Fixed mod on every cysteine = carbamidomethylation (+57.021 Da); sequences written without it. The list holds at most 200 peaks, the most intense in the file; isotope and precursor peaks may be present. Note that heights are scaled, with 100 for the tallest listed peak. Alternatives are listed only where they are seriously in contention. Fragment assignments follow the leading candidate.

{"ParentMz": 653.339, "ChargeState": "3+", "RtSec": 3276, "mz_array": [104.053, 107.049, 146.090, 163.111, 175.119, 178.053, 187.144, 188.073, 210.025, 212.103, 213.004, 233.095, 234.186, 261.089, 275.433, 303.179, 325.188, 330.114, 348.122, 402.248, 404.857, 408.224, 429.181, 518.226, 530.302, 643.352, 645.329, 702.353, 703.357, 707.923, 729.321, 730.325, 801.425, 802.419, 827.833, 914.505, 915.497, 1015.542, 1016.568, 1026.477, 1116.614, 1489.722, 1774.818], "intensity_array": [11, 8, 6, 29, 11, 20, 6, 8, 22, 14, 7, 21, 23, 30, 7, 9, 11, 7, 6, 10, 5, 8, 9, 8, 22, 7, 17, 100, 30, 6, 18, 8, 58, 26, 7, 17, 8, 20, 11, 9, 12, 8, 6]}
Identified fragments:
- 104.053: immonium M
- 175.119: y1
- 212.103: int. PN
- 233.095: a2
- 261.089: b2
- 303.179: y3
- 325.188: int. PNL
- 330.114: b3-H2O
- 348.122: b3
- 402.248: y4
- 429.181: b4-H2O
- 518.226: b5
- 530.302: y5
- 645.329: y6
- 702.353: y7
- 703.357: y7 13C
- 729.321: b7
- 730.325: b7 13C
- 801.425: y8
- 914.505: y9
- 1015.542: y10
- 1026.477: b10-H2O
- 1116.614: y11
Best hit: MESVAPNLTTLVGDQVGAR
Certainty: 0.99
Molecular formula: C82H140N24O29S | Theoretical neutral mass: 1956.9939 Da | Matched intensity: 67% | Cleavages seen: 14 of 18 | Order not shown by the fragments: M1-E2, V4-A5, P6-N7, G17-A18

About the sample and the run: Proteins were cut into peptides with trypsin. Which instrument and fragmentation? Q Exactive and HCD.